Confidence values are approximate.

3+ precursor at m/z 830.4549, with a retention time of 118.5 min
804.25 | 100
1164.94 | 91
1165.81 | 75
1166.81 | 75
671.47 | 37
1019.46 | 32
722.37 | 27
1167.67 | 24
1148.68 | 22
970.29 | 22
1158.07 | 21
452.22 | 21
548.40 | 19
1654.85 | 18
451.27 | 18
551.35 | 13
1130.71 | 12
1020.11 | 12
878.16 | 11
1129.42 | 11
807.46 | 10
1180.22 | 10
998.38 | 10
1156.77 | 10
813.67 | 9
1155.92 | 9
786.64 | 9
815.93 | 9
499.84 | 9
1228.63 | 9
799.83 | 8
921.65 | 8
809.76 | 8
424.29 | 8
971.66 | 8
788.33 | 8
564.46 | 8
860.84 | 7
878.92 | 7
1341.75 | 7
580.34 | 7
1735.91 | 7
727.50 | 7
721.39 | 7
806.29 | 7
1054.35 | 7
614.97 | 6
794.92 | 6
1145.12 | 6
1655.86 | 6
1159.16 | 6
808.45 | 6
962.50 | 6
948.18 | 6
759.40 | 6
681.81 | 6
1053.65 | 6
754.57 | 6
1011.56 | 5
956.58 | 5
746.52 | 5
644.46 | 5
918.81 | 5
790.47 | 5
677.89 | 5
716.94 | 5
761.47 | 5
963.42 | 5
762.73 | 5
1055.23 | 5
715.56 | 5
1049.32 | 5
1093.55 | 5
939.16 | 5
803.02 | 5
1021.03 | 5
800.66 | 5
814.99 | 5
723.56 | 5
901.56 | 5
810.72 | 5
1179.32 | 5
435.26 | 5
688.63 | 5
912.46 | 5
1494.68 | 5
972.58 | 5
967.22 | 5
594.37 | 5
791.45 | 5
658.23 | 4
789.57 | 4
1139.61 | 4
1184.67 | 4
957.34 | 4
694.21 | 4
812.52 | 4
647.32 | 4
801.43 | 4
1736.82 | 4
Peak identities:
* 754.57 = y(3) +FK(tmtpro)R
* 435.26 = y(4)²⁺ +D
* 499.84 = y(5)²⁺ +E
* 1228.63 = y(7) +TE
* 1341.75 = y(8) +I
* 671.47 = y(8)²⁺
* 1654.85 = y(11) +PTD
* 970.29 = y(14)²⁺ +GNL
* 1019.46 = y(15)²⁺ +V
* 452.22 = b(1) +(tmtpro)-F
* 551.35 = b(2) +V
* 722.37 = b(4) +GN
* 1148.68 = b(8)
* 746.52 = b(11)²⁺ +ITE
* 1735.91 = b(13) +ED
* 1158.07 = b(15)²⁺ +FK(tmtpro)
* 424.29 = a(1)
* 580.34 = a(3)
* 807.46 = a(5)
* 723.56 = b(4)+i
* 1655.86 = y(11)+i
* 1736.82 = b(13)+i
Ranked matches:
#1 (tmtpro)-FVGNLPTDITEEDFK(tmtpro)R (confidence 99%)
PTMs: a TMTpro tag on the N-terminus and a TMTpro tag on K15
Molecular formula: C100[13C]14H179N23[15N]4O34
Calculated monoisotopic mass: 2488.3459 Da
Mass error: -1.2 ppm
Share of listed intensity explained: 26%
Protein: Paraspeckle component 1 (PSPC1, Q8WXF1)
Position in protein: 85-100
Organism: Homo sapiens
Cleavage: one end was not made by the enzyme

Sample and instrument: The material is from Homo sapiens. Sample conditions: strain: HEK293T; material: cell lysate, soluble fraction after heating; treatment: thermal gradient 42-62 °C (PISA); fraction: 3. Proteolysis: trypsin. Tandem mass spectra were obtained on Orbitrap Eclipse by means of CID fragmentation. Fragment masses are of low resolution, good to about 0.5 m/z.